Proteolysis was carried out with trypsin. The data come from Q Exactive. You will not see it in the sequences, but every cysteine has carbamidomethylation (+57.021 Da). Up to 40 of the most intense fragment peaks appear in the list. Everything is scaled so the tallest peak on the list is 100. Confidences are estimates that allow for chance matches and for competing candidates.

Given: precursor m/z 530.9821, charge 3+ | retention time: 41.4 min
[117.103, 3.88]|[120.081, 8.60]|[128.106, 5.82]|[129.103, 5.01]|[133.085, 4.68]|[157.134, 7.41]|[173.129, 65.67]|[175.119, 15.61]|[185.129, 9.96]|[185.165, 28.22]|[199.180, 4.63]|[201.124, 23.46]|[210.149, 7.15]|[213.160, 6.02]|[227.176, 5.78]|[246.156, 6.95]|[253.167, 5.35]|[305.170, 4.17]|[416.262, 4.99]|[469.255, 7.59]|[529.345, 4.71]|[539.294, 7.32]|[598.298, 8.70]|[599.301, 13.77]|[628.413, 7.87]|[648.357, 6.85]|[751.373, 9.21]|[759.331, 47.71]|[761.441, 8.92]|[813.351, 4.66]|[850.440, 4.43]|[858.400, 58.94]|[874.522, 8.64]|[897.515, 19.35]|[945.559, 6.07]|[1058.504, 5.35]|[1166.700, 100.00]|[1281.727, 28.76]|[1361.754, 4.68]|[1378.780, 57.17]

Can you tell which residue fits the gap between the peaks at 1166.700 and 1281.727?
The residue matching the gap of 115.027 is aspartate (D), residue mass 115.027.

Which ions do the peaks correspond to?
175.119 (y(1)), 185.165 (a(2)), 213.160 (b(2)), 416.262 (y(3)), 529.345 (y(4)), 628.413 (y(5)), 897.515 (y(8)), 1166.700 (y(10)), 1281.727 (y(11)), 1361.754 (y(12)-NH3), 1378.780 (y(12))

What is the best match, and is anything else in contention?
VIPDIRPGDVIQLR (0.99)

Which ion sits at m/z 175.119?
You are looking at y(1) at m/z 175.119, which corresponds to the last residue (R), charge 1+.

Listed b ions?
b2.